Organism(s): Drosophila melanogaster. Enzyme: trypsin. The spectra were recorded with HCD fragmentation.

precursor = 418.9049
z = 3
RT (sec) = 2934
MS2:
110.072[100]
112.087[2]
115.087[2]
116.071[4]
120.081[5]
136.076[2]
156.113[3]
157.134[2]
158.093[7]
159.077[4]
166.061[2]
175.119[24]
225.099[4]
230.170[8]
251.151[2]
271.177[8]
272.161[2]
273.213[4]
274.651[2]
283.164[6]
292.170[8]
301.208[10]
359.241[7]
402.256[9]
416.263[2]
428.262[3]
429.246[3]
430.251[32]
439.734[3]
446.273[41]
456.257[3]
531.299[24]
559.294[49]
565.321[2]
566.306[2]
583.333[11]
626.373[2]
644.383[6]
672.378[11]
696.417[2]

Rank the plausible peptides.
[+229.1629]-AEELHSALR (99%)

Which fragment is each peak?
| m/z | ion |
|---|---|
| 110.072 | imm H |
| 559.294 | b3 |
| 446.273 | y4 |
| 430.251 | b2 |
| 531.299 | a3 |
| 175.119 | y1 |
| 583.333 | y5 |
| 672.378 | b4 |
| 301.208 | b1 |
| 402.256 | a2 |
| 292.170 | y5^2 |
| 230.170 | cleaved tag |
| 271.177 | y2-NH3 |
| 158.093 | y1-NH3 |
| 359.241 | y3 |
| 644.383 | a4 |
| 283.164 | y5-H2O^2 |
| 225.099 | internal HS |
| 273.213 | a1 |
| 159.077 | internal SA |
| 428.262 | y4-H2O |
| 439.734 | b6-H2O^2 |
| 429.246 | y4-NH3 |
| 112.087 | imm R-NH3 |
| 565.321 | y5-H2O |
| 251.151 | internal LH |
| 696.417 | y6 |
| 566.306 | y5-NH3 |
| 272.161 | internal SAL |

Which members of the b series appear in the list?
b1, b2, b3 and b4.